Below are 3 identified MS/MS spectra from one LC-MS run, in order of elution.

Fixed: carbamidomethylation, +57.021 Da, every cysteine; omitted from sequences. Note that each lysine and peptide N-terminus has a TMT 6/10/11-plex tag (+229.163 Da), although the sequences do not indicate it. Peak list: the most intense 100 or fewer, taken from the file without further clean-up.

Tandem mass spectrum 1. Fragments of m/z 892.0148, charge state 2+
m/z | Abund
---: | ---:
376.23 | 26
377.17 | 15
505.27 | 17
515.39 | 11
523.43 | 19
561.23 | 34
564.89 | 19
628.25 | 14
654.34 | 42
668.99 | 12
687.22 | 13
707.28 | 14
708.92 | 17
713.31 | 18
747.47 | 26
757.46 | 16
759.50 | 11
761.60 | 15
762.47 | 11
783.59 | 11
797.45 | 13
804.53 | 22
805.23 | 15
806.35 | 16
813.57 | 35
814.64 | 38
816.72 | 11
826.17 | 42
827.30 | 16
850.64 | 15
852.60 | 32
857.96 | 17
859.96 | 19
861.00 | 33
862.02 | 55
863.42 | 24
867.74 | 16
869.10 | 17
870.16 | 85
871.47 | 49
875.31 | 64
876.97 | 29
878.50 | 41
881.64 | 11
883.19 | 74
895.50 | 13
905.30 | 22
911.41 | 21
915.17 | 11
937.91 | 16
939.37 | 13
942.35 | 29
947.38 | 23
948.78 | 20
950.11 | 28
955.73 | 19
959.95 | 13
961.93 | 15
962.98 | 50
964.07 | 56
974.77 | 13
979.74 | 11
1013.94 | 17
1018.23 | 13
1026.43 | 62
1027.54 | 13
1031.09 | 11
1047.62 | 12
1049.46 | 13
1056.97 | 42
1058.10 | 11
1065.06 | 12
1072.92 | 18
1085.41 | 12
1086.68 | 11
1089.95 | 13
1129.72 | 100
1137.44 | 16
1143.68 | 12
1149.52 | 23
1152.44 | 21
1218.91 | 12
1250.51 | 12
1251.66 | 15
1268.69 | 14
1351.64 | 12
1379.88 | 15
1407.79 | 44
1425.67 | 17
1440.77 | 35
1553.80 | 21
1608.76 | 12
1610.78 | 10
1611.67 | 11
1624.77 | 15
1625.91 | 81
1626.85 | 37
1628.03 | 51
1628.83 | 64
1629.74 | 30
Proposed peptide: LATIERSEMFK (prob. 99%)
Peak labels:
  376.23 y1
  515.39 b3
  523.43 y2
  628.25 b4
  654.34 y3
  757.46 b5
  783.59 y4
  870.16 y5
  883.19 precursor-H2O(2+)
  895.50 b6-H2O
  1026.43 y6
  1027.54 y6 13C
  1129.72 b8
  1251.66 y8-NH3
  1268.69 y8
  1407.79 b10
  1440.77 y10

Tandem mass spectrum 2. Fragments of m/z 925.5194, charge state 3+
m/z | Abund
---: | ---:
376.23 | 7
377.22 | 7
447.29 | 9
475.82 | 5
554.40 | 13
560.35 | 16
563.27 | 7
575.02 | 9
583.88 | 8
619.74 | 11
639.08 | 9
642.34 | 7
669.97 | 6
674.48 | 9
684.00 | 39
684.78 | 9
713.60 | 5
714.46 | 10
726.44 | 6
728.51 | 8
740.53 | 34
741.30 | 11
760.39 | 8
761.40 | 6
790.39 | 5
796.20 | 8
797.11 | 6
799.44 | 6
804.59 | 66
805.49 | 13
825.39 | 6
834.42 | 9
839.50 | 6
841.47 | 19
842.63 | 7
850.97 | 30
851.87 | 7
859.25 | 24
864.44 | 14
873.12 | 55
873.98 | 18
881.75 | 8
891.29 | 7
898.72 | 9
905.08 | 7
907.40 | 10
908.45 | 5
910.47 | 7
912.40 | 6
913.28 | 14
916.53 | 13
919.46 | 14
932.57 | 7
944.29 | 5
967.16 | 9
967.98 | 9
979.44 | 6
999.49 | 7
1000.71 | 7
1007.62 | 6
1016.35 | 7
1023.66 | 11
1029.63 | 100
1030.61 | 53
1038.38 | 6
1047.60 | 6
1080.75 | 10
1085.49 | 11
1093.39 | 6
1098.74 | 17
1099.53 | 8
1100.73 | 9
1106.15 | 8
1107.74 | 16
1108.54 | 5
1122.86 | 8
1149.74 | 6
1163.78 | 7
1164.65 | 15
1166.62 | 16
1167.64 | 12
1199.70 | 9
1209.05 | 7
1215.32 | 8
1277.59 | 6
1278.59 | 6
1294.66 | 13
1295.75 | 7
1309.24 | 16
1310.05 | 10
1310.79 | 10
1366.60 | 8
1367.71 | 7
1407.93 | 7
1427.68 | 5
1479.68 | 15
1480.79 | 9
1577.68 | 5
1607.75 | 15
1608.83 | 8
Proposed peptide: DGNVLLHEMQIQHPTASLIAK at M+1 (prob. 90%)
Peak labels:
  376.23 y1
  447.29 y2
  554.40 b8(2+)
  560.35 y3
  583.88 y9(2+)
  619.74 b9(2+)
  684.00 b10(2+)
  740.53 b11(2+)
  760.39 y5
  804.59 b12(2+)
  834.42 y13(2+)
  841.47 b6
  842.63 b6 13C
  873.12 b13(2+)
  898.72 y14(2+)
  912.40 b14-H2O(2+)
  919.46 precursor-H2O(3+)
  932.57 y7
  967.16 y15(2+)
  1007.62 b16(2+)
  1023.66 y16(2+)
  1029.63 y8
  1030.61 y8 13C
  1098.74 b18-H2O(2+)
  1107.74 b18(2+)
  1166.62 y9
  1167.64 y9 13C
  1199.70 b20(2+)
  1215.32 y20(2+)
  1294.66 y10
  1295.75 y10 13C
  1366.60 b10
  1367.71 b10 13C
  1407.93 y11
  1479.68 b11
  1480.79 b11 13C
  1607.75 b12
  1608.83 b12 13C

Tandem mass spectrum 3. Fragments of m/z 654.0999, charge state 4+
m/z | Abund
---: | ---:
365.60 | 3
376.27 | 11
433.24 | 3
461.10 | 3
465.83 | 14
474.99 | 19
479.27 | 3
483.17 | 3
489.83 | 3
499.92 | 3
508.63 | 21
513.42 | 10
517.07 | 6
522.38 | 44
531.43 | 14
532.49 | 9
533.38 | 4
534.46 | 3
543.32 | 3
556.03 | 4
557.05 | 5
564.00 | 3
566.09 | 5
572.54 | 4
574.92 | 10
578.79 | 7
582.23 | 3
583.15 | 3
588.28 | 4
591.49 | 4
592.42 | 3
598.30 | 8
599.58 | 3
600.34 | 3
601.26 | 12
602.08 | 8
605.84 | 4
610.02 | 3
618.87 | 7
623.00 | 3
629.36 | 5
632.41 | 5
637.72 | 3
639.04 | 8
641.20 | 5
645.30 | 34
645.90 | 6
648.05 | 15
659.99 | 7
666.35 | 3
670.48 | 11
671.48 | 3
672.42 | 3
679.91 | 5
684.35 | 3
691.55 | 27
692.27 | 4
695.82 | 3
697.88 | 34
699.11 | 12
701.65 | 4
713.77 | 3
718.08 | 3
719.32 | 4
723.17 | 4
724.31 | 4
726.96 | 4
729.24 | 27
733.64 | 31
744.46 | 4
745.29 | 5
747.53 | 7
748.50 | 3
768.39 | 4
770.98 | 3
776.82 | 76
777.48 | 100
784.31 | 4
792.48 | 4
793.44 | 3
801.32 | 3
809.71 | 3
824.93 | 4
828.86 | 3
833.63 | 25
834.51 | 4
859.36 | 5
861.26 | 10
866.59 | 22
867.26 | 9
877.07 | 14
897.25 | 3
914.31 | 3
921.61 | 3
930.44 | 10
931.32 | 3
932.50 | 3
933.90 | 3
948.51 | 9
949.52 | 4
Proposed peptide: LGLSFNSISAVDN[+0.9840]GSLANTPHLR (prob. 90%)
Peak labels:
  513.42 b3
  522.38 y4
  697.88 y13(2+)
  733.64 y14(2+)
  747.53 b5
  748.50 b5 13C
  776.82 y15(2+)
  833.63 y16(2+)
  877.07 y17(2+)
  921.61 y8
  930.44 b7-H2O or b17-H2O(2+)
  948.51 b7
  949.52 b7 13C

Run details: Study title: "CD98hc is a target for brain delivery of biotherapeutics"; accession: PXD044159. The sample is from Homo sapiens. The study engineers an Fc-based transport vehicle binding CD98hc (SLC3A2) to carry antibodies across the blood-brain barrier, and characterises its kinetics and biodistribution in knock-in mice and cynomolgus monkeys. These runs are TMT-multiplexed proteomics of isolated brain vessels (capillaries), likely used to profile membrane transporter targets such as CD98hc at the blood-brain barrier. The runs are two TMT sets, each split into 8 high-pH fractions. Brain capillaries lysed in DDM buffer, sonicated, reduced/alkylated, TCA-precipitated, LysC/trypsin digested, TMT 10-plex labelled, pooled, high-pH reversed-phase fractionated into 8 fractions; LC-MS2/MS3 on Orbitrap Fusion. Proteins were subjected to digestion with trypsin. Note that the data were acquired on Orbitrap Fusion with CID fragmentation. Fragment tolerance: 0.5 m/z.